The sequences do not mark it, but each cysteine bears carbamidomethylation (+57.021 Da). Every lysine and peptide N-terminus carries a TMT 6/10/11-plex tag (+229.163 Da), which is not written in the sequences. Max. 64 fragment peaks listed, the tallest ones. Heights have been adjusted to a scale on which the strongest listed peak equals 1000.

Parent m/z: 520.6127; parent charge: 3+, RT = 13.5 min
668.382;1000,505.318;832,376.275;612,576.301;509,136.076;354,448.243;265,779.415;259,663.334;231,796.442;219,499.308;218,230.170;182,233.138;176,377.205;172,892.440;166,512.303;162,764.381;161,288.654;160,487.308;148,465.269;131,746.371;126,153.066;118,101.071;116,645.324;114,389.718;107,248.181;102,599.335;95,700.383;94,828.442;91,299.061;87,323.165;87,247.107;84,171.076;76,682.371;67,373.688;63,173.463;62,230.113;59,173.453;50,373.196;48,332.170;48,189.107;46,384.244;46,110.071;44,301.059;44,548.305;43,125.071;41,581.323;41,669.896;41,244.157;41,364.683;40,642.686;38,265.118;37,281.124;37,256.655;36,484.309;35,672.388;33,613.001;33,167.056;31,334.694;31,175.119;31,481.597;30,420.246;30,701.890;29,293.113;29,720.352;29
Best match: SMQRCYEK (fair)
Assigned peaks:
376.275 → y1
505.318 → y2
668.382 → y3
334.694 → y3(2+)
448.243 → b2
576.301 → b3
892.440 → b5
487.308 → y2-H2O
244.157 → y2-H2O(2+)
420.246 → a2
548.305 → a3
265.118 → int(YE-CO)
293.113 → int(YE)
101.071 → imm Q
136.076 → imm Y
230.170 → cleaved tag

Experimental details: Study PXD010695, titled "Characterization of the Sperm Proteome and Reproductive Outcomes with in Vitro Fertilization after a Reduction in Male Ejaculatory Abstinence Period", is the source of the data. Sample source (organism): Homo sapiens. Conditions of this sample: material: sperm from semen; clinical group: normal. The proteins underwent trypsin digestion. Data were collected with HCD fragmentation on Orbitrap Fusion.